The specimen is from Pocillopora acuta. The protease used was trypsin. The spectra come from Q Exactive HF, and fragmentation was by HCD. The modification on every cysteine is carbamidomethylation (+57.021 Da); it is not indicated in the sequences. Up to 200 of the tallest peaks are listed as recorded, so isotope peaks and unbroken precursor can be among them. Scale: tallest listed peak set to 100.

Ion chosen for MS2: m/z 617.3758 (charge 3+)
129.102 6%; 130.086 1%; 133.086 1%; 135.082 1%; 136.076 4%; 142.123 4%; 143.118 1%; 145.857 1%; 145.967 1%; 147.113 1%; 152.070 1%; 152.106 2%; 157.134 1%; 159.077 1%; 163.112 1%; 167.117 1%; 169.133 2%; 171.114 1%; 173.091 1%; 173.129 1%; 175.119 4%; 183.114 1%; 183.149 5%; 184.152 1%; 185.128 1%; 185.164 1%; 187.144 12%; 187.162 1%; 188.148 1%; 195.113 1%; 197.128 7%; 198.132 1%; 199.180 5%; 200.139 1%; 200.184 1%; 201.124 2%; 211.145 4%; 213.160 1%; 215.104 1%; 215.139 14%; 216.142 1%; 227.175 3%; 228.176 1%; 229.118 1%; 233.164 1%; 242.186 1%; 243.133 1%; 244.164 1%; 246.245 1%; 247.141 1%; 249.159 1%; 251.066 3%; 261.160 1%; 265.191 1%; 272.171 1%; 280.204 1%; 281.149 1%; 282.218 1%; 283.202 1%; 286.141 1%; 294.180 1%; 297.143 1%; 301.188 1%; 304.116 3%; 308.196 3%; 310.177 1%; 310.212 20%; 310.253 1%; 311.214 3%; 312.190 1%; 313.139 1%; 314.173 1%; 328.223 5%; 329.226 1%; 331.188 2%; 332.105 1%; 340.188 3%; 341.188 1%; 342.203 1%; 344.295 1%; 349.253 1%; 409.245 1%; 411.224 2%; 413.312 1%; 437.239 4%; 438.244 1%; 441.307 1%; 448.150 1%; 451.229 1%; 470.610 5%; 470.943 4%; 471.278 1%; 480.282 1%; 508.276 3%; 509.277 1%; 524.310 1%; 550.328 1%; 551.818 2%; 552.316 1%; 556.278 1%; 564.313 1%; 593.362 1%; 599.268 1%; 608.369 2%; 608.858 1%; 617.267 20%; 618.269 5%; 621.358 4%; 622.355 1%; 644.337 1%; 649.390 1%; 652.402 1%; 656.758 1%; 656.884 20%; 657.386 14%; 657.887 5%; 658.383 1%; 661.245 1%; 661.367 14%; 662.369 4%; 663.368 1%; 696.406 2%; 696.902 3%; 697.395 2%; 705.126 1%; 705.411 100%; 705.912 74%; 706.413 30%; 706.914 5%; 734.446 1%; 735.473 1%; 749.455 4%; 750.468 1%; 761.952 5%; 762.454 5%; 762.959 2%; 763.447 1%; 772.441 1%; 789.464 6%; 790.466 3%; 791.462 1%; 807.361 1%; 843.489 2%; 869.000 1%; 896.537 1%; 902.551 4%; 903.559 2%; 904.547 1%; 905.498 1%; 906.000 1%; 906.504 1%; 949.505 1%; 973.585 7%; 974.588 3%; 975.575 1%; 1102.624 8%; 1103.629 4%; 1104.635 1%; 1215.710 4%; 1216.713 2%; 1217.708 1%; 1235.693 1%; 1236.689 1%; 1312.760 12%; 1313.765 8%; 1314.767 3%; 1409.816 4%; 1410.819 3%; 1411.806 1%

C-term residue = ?
R = arginine.

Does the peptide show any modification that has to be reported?
No.

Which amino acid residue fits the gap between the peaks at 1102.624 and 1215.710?
Gap 113.086: leucine or isoleucine (L/I), residue mass 113.084.

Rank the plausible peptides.
1) LTILPPIEALKPLFER, confident, 99%

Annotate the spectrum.
157.134 -> int AL-CO, 167.117 -> int PP-CO, 175.119 -> y1, 183.149 -> int LP-CO, 184.152 -> int LP-CO isotope, 185.128 -> int AL, 187.144 -> a2, 188.148 -> a2 isotope, 195.113 -> int PP, 197.128 -> b2-H2O, 198.132 -> b2-H2O isotope, 199.180 -> int IL-CO, 200.184 -> int IL-CO isotope, 211.145 -> int LP, 215.139 -> b2, 216.142 -> b2 isotope, 227.175 -> int IL, 228.176 -> int IL isotope, 233.164 -> int LF-CO, 242.186 -> int LK, 243.133 -> int IE, 261.160 -> int LF, 308.196 -> int LPP, 310.212 -> b3-H2O, 311.214 -> b3-H2O isotope, 314.173 -> int IEA, 328.223 -> b3, 329.226 -> b3 isotope, 331.188 -> y5^2, 340.188 -> int PIE, 341.188 -> int PIE isotope, 411.224 -> int PIEA, 413.312 -> a4, 437.239 -> int PPIE, 438.244 -> int PPIE isotope, 441.307 -> b4, 451.229 -> y3, 508.276 -> int PPIEA, 509.277 -> int PPIEA isotope, 524.310 -> int PIEAL, 551.818 -> y9^2, 552.316 -> y9^2 isotope, 564.313 -> y4, 621.358 -> int PPIEAL, 644.337 -> y5-NH3, 652.402 -> int PIEALK, 656.884 -> y11^2, 657.386 -> y11^2 isotope, 657.887 -> y11^2 2nd isotope, 658.383 -> y11^2 3rd isotope, 661.367 -> y5, 662.369 -> y5 isotope, 663.368 -> y5 2nd isotope, 696.406 -> y12-H2O^2, 696.902 -> y12-NH3^2, 705.411 -> y12^2, 705.912 -> y12^2 isotope, 706.413 -> y12^2 2nd isotope, 706.914 -> y12^2 3rd isotope, 761.952 -> y13^2, 762.454 -> y13^2 isotope, 762.959 -> y13^2 2nd isotope, 772.441 -> y6-NH3, 789.464 -> y6, 790.466 -> y6 isotope, 791.462 -> y6 2nd isotope, 902.551 -> y7, 903.559 -> y7 isotope, 973.585 -> y8, 974.588 -> y8 isotope, 1102.624 -> y9, 1103.629 -> y9 isotope, 1104.635 -> y9 2nd isotope, 1215.710 -> y10, 1216.713 -> y10 isotope, 1217.708 -> y10 2nd isotope, 1312.760 -> y11, 1313.765 -> y11 isotope, 1314.767 -> y11 2nd isotope, 1409.816 -> y12, 1410.819 -> y12 isotope

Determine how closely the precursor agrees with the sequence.
Since the calculated m/z is 617.3765, the error works out to -1.2 ppm.